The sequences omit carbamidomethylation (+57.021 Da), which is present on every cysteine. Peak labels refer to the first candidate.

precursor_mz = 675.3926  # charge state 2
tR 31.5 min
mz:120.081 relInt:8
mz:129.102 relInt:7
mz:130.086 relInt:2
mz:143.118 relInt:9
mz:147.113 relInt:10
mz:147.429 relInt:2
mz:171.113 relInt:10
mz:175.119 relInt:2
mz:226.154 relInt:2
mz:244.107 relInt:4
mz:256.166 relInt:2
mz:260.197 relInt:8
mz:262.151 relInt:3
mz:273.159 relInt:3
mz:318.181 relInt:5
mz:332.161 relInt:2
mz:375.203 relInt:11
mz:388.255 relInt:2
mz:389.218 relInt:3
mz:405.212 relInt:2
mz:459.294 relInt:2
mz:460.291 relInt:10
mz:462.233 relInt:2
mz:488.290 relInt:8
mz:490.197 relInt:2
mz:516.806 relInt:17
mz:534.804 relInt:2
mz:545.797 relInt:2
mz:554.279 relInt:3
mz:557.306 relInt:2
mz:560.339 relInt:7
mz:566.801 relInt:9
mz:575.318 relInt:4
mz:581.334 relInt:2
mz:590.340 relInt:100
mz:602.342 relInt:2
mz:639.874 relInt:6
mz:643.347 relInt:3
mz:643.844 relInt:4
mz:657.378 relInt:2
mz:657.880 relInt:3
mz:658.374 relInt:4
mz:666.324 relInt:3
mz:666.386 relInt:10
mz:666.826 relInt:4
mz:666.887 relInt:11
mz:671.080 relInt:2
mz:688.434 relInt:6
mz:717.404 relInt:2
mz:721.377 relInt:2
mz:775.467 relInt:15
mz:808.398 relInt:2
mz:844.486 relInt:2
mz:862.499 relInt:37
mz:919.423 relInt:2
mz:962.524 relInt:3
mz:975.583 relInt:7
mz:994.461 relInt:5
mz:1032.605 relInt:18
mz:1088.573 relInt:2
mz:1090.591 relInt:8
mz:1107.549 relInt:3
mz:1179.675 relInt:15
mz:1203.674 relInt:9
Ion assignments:
mz,ion
147.113,y1
260.197,y2
388.255,y3
459.294,y4
560.339,y5
688.434,y6
775.467,y7
862.499,y8
975.583,y9
1032.605,y10
516.806,y10++
1179.675,y11
590.340,y11++
639.874,y12++
171.113,b2
318.181,b3
375.203,b4
488.290,b5
575.318,b6
962.524,b10
1090.591,b11
545.797,b11++
1203.674,b12
602.342,b12++
129.102,y1-H2O
130.086,y1-NH3
844.486,y8-H2O
581.334,y11-H2O++
557.306,b6-H2O
143.118,a2
460.291,a5
666.386,precursor-H2O++
405.212,int. FGLS
120.081,imm. F
666.887,precursor-H2O++ isotope
Shortlist:
1) AVFGLSSKTAQLK - almost certain
Modifications: none
Chemical formula: C61H104N16O18
Monoisotopic mass: 1348.7715 Da
Error: -0.6 ppm
Share of listed intensity explained: 82%
Backbone bonds with an ion: 12 of 12
Precursor neutral mass: 1348.771 Da
Stretches of unproven order: none

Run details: Recorded for this sample: run type: standard. Fragmentation was done with HCD. Sample: chemically synthesised peptides.